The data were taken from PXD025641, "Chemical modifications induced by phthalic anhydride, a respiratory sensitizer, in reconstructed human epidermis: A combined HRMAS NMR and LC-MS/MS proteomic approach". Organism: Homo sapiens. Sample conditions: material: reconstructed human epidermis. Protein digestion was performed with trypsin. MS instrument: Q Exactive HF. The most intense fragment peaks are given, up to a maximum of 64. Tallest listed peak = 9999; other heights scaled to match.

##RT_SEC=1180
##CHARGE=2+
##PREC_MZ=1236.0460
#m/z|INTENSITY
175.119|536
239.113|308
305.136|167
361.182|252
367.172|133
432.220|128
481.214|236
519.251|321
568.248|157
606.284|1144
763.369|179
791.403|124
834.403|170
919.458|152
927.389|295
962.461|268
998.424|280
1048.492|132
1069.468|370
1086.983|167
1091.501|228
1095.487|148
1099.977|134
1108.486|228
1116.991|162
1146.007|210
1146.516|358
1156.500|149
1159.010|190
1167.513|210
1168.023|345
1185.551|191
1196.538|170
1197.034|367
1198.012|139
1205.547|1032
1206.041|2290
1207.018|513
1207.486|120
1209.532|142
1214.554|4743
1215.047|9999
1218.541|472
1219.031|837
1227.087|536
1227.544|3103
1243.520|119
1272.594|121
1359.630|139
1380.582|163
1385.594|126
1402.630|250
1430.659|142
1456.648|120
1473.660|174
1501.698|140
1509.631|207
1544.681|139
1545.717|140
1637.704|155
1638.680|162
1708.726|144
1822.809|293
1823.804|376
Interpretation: HTQNSSSGQAASSHEQAR[Deamidated]SSAGER 0.90
Monoisotopic mass: 2470.0817 Da
Precursor mass error: -1.7 ppm
Intensity explained: 30%
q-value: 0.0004
Protein match: Filaggrin (FLG, P20930)
Protein's organism: Homo sapiens
Measured neutral mass: 2470.077 Da
Residues the ladder does not order: S6-Q9, G22-E23
Fragment matches:
precursor-NH3++ 1227.54
y6 606.28
y1 175.12
b11 1069.47
y23++ isotope 1168.02
y5 519.25
b2 239.11
b9 927.39
b10 998.42
y9 962.46
y3 361.18
y13 1402.63
b4 481.21
y22-NH3++ 1108.49
y10 1091.50
y23++ 1167.51
b15 1509.63
y23-NH3++ 1159.01
y7 763.37
y14 1473.66
y8 834.40
b14 1380.58
y22++ 1116.99
b5 568.25
b16 1637.70
b12 1156.50
b17 1708.73
b3 367.17
y4 432.22
y13-NH3 1385.59
y14-NH3 1456.65
b13 1243.52